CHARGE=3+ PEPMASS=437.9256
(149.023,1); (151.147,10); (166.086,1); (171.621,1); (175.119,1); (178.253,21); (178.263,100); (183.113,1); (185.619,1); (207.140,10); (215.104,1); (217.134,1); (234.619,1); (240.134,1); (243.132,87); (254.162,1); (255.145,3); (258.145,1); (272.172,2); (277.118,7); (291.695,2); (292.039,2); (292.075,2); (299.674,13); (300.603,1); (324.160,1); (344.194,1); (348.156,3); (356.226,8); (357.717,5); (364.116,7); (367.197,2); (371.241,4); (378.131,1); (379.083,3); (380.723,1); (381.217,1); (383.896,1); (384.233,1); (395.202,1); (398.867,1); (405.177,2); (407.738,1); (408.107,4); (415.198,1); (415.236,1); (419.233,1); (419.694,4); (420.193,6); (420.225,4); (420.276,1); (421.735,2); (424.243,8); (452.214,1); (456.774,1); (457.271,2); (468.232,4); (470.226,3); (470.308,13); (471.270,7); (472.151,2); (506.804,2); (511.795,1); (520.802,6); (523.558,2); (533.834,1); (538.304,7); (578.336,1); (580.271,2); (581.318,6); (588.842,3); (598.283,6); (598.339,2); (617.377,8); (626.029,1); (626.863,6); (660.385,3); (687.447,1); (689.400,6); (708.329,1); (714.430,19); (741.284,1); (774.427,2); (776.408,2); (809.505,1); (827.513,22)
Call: RRGDLPFVVPR 99%
Chemical formula: C59H98N20O14
Bonds covered: 9 of 10
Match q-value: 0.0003
Protein's organism: Homo sapiens
Observed mass: 1310.755 Da
Interpreted peaks: 243.132 = b4^2+, 827.513 = y7, 714.430 = y6, 470.308 = y4, 299.674 = b5^2+, 617.377 = y5, 471.270 = b8^2+, 581.318 = b5-17, 520.802 = b9^2+, 357.717 = y6^2+, 371.241 = y3, 468.232 = b4-17, 255.145 = y2-17, 421.735 = b7^2+, 272.172 = y2, 598.339 = b5, 234.619 = b4-17^2+, 511.795 = b9-18^2+, 175.119 = y1, 578.336 = y10^2+, 254.162 = y2-18, 344.194 = internal PFV, 185.619 = b3^2+

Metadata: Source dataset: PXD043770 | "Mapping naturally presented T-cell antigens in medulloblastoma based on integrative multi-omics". The analysed material came from Homo sapiens. Tissue lysed in CHAPS buffer; HLA-I (W6/32) and HLA-II (Tü39/L243) immunoaffinity purification, TFA elution, ultrafiltration; some ZipTip C18 desalted, others direct injection; label-free DDA on Orbitrap Fusion Lumos. Recorded for this sample: material: brain tumor tissue; clinical group: medulloblastoma; extract: HLA class I immunoprecipitation (W6/32). The peptides went into the measurement without being digested by a protease. The peptide ions were fragmented by CID; the mass spectrometer was Orbitrap Fusion Lumos.